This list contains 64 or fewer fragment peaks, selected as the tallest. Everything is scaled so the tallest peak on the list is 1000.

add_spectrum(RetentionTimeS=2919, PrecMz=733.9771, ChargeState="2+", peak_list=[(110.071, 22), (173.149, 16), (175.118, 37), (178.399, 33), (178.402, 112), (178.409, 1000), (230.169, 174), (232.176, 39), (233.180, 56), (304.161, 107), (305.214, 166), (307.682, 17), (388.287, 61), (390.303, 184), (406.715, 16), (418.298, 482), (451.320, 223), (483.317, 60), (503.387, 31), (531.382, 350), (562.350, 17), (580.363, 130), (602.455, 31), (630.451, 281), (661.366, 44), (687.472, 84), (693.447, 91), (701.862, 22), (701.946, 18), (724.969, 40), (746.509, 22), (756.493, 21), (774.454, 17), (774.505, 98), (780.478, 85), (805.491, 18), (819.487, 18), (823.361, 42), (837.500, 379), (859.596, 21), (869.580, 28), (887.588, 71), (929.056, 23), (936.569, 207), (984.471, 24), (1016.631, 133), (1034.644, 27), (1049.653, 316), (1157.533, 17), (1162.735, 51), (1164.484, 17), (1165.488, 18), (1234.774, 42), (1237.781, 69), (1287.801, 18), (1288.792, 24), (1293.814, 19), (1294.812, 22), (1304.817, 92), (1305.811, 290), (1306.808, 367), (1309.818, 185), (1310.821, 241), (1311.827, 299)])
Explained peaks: 451.320 y(1) +K[+304.2071] | 580.363 y(2) +E | 693.447 y(3) +L | 780.478 y(4) +S | 837.500 y(5) +G | 936.569 y(6) +V | 1049.653 y(7) +L | 418.298 b(1) +[+304.2071]-I | 531.382 b(2) +L | 630.451 b(3) +V | 687.472 b(4) +G | 774.505 b(5) +S | 887.588 b(6) +L | 1016.631 b(7) +E | 562.350 y(2)-18 | 819.487 y(5)-18 | 756.493 b(5)-18 | 869.580 b(6)-18 | 390.303 a(1) | 503.387 a(2) | 602.455 a(3) | 746.509 a(5) | 859.596 a(6) | 724.969 p-18^2+ | 305.214 cleaved tag
Top candidate: [+304.2071]-ILVGSLEK[+304.2071] - near certain
Modified residues: a TMTpro tag on the N-terminus and a TMTpro tag on K8 | Molecular formula: C55[13C]14H121N11[15N]4O18 | Monoisotopic mass: 1465.9365 Da | Backbone bonds with an ion: 7 of 7 | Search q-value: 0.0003 | Neutral mass: 1465.940 Da | Order not fixed by the main ion series: none

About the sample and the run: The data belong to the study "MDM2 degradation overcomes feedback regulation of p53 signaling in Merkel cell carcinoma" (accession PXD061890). Source organism: Homo sapiens. Digest: trypsin. Acquired on Orbitrap Fusion Lumos with HCD.